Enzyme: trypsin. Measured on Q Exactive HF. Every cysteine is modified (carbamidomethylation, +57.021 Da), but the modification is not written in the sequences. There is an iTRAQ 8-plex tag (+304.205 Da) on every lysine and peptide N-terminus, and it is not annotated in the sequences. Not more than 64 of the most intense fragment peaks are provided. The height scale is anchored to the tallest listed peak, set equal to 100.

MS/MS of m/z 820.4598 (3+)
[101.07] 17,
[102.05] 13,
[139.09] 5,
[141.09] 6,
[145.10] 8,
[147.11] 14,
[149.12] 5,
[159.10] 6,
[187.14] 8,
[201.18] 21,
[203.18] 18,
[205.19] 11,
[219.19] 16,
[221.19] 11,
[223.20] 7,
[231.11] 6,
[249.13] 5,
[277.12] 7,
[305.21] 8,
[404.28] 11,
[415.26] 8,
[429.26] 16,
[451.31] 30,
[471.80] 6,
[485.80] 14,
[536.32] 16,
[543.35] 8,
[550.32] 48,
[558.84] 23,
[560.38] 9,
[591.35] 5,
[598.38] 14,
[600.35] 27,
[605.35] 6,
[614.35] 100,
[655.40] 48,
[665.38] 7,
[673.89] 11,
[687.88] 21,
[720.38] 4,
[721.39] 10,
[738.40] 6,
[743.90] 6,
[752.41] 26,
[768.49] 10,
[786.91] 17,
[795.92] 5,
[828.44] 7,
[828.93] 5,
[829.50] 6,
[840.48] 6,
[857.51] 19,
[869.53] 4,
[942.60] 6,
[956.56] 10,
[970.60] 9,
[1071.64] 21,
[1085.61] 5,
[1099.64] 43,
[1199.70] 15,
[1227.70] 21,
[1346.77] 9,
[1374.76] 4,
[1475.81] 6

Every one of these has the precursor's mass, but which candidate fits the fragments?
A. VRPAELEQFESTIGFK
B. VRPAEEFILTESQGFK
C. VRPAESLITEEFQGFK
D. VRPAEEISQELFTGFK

A, peptide VRPAELEQFESTIGFK. Matches (b and y ions) = 21 for A, 7 for B, 7 for C and 9 for D.

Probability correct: 99%
Interpreted peaks: 101.07 Q immonium; 102.05 E immonium; 277.12 int(FE); 404.28 b1; 429.26 b5++; 451.31 y1; 485.80 b6++; 543.35 b2-NH3; 550.32 b7++; 560.38 b2; 598.38 y2; 605.35 b8-H2O++; 614.35 b8++; 655.40 y3; 687.88 b9++; 743.90 b10-NH3++; 752.41 b10++; 768.49 y4; 786.91 b11-H2O++; 795.92 b11++; 840.48 b5-NH3; 857.51 b5; 869.53 y5; 942.60 a6; 956.56 y6; 970.60 b6; 1071.64 a7; 1085.61 y7; 1099.64 b7; 1199.70 a8; 1227.70 b8; 1346.77 a9; 1374.76 b9